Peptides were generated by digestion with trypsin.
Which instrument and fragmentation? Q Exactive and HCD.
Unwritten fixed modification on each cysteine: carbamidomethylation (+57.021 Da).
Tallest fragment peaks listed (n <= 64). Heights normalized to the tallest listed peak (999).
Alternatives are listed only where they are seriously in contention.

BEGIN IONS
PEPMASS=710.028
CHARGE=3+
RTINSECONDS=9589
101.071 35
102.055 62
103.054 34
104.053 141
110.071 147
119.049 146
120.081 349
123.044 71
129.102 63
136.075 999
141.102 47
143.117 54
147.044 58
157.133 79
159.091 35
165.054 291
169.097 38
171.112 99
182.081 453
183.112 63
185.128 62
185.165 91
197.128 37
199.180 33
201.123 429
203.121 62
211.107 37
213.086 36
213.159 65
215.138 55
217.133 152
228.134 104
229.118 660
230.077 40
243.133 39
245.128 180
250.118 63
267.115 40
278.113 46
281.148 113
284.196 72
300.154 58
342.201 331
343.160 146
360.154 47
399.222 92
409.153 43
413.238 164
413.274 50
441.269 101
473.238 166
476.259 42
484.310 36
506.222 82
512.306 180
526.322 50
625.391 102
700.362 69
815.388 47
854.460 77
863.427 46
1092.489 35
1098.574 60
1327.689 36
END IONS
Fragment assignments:
ion	m/z
imm(E)	102.055
imm(M)	104.053
imm(F)	120.081
imm(Y)	136.075
internal VA-CO	143.117
internal AI-CO	157.133
internal VA	171.112
y1	182.081
internal AI	185.128
internal IV-CO	185.165
a2	201.123
b2-H2O	211.107
internal DP	213.086
internal IV	213.159
internal EI-CO	215.138
internal PF-CO	217.133
internal IN	228.134
b2	229.118
internal ND	230.077
internal EI	243.133
internal PF	245.128
internal NY-CO	250.118
internal NY	278.113
y2	281.148
internal IVA	284.196
b3	342.201
internal IND	343.160
internal DPF	360.154
internal NYM	409.153
internal EIVA	413.238
a4	413.274
b4	441.269
internal DPFI	473.238
a5	484.310
internal DLNY	506.222
b5	512.306
b6	625.391
internal PFIDLN	700.362
b8	854.460
b10	1098.574
Shortlist: {"VEIVAINDPFIDLNYMVY": "firm"}
Elemental formula: C100H150N20O29S
Monoisotopic mass: 2127.0598 Da
Intensity explained: 79%
Observed mass: 2127.062 Da
Order not shown by the fragments: V1-E2, N7-D8, P9-F10, I11-M16